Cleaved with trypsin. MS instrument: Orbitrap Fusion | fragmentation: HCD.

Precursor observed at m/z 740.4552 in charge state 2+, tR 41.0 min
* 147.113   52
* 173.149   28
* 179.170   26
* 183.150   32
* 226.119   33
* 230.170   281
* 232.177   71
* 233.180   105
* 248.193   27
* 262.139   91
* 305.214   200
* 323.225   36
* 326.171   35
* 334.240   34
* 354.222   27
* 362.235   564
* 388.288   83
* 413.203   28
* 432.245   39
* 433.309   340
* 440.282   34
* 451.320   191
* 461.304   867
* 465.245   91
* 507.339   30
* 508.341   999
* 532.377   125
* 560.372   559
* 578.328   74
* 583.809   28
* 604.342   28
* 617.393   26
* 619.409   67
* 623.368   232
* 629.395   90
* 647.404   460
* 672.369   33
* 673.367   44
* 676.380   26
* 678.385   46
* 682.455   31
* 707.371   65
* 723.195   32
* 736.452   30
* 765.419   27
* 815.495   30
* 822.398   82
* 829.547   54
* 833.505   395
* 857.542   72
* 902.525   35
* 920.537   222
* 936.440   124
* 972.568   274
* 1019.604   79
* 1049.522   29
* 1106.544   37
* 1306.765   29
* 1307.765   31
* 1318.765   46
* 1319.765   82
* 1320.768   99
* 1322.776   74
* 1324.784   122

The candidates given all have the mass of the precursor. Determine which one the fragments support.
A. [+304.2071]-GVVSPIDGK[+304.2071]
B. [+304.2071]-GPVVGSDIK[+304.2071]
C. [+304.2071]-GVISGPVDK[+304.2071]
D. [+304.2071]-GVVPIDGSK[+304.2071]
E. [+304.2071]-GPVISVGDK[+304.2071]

A fits best.

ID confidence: 99%
Peak annotations:
m/z 305.214: whole tag
m/z 326.171: internal PID
m/z 334.240: a1
m/z 362.235: b1
m/z 413.203: internal SPID
m/z 433.309: a2
m/z 451.320: y1
m/z 461.304: b2
m/z 508.341: y2
m/z 532.377: a3
m/z 560.372: b3
m/z 619.409: a4
m/z 623.368: y3
m/z 629.395: b4-H2O
m/z 647.404: b4
m/z 736.452: y4
m/z 815.495: y5-H2O
m/z 829.547: a6
m/z 833.505: y5
m/z 857.542: b6
m/z 902.525: y6-H2O
m/z 920.537: y6
m/z 972.568: b7
m/z 1019.604: y7